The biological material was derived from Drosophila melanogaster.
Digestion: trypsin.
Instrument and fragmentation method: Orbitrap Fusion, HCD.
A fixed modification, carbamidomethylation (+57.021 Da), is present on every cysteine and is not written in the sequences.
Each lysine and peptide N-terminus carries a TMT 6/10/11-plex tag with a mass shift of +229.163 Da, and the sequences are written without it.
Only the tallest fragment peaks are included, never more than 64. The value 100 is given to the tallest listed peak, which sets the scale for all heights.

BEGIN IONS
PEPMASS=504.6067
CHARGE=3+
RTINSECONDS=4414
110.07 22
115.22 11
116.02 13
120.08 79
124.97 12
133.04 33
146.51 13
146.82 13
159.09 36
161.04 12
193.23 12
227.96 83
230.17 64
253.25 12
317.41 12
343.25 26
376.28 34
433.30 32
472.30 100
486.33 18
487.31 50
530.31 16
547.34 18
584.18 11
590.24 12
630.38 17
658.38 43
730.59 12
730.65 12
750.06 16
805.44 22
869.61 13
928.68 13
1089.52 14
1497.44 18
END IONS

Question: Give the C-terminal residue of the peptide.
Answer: Lysine, symbol K.

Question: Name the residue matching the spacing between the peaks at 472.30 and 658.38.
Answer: The residue matching the gap of 186.08 is tryptophan (W), residue mass 186.08.

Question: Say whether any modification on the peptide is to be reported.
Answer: No.

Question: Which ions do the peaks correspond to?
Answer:
ion	m/z
y1 +K	376.28
y2 +G	433.30
y3 +N	547.34
b1 +I	343.25
b2 +E	472.30
b3 +W	658.38
b4 +F	805.44
y3-NH3	530.31
a3	630.38
imm. F	120.08
imm. C(cam)	133.04
imm. W	159.09
whole tag	230.17

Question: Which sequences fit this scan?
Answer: IEWFCNGK
Probability correct: 99%
Next best: none found

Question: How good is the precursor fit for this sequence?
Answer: The expected m/z is 504.6075, making the error -1.7 ppm.

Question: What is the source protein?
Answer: Titin (sls, Q9I7U4), residues 2123 to 2130.

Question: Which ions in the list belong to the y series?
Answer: y1, y2 and y3.